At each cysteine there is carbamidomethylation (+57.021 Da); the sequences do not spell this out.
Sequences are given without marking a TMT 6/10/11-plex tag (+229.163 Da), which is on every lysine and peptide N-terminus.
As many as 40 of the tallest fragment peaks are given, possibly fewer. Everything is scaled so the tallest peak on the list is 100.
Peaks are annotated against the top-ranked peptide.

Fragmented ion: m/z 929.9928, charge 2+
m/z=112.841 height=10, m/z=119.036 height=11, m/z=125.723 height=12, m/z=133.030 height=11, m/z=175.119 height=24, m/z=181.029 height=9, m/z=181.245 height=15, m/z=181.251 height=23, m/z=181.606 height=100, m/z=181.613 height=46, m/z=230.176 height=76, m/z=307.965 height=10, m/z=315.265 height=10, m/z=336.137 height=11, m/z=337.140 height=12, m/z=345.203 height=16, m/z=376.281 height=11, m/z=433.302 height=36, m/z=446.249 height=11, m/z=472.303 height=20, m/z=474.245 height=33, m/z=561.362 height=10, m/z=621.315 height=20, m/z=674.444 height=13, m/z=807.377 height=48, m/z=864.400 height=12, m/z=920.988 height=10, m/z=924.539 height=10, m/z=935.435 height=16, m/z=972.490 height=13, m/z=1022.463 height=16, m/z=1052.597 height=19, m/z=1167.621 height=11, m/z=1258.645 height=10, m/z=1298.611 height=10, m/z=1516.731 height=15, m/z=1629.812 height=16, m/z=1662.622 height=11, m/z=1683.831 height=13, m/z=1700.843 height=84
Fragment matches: b1 = 345.20, y1 = 376.28, y2 = 433.30, a2 = 446.25, b2 = 474.25, y3 = 561.36, b3 = 621.32, y4 = 674.44, b5 = 807.38, b6 = 864.40, precursor-H2O++ = 920.99, y6 = 924.54, b7 = 935.44, b8 = 1022.46, y8 = 1052.60, y9 = 1167.62, b10 = 1298.61
Call: DEFADGASYLQGK
Est. probability: 99%
Lower-ranked matches: -
Chemical formula: C77[13C]8H129N17[15N]2O27
Bonds covered: 12 of 12
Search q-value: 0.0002
Protein: Ketol-acid reductoisomerase (NADP(+)) (ilvC, P58256)
Location: 26-38
Observed mass: 1857.971 Da
Order taken from the database: none

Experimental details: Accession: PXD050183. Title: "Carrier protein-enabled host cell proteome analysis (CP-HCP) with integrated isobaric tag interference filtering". The sample under study is from Escherichia coli. The sample: strain: DH5-alpha; material: cell lysate digest; medium: LB broth. The protease here was trypsin. Instrument and fragmentation method: Orbitrap Fusion, HCD.